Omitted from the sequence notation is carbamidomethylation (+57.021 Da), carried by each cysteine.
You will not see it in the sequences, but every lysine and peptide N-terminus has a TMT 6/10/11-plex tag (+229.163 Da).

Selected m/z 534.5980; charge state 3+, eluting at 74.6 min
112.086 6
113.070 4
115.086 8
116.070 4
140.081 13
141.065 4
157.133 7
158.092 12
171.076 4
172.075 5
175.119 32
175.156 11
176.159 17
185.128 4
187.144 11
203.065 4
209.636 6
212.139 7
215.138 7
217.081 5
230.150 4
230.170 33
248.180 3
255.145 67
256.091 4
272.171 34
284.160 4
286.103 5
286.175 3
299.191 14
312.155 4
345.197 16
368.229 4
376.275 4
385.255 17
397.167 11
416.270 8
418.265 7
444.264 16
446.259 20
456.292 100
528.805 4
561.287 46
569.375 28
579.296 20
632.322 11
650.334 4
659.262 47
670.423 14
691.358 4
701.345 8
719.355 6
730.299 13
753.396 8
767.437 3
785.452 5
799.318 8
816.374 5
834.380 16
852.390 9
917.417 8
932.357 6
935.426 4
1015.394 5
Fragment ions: 112.09 -> Imm-R-NH3; 157.13 -> internal LA-CO; 158.09 -> y1-NH3; 175.12 -> y1; 185.13 -> internal LA; 187.14 -> internal TL-CO; 203.07 -> internal SD; 215.14 -> internal TL; 217.08 -> internal DT; 230.17 -> cleaved tag; 255.15 -> y2-NH3; 272.17 -> y2; 286.18 -> internal TLA; 368.23 -> y3-NH3; 385.26 -> y3; 397.17 -> b1; 446.26 -> b2-H3PO4; 456.29 -> y4; 561.29 -> b3-H3PO4; 569.38 -> y5; 632.32 -> b4-H3PO4; 659.26 -> b3; 670.42 -> y6; 719.36 -> b5-H3PO4; 730.30 -> b4; 767.44 -> y7-H2O; 785.45 -> y7; 799.32 -> b5-H2O; 834.38 -> b6-H3PO4; 932.36 -> b6; 935.43 -> b7-H3PO4; 1015.39 -> b7-H2O
Best candidate: S(ph)FDASDTLALPR
Match probability: 0.99
Modifications: phosphorylation on S1
Intensity explained: 71%
Bond coverage: 10 of 11

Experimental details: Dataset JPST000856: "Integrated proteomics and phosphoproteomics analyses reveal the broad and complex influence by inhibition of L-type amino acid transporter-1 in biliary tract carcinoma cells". The sample originates from Homo sapiens. The peptides come from proteins digested with trypsin. Spectra were acquired on Q Exactive.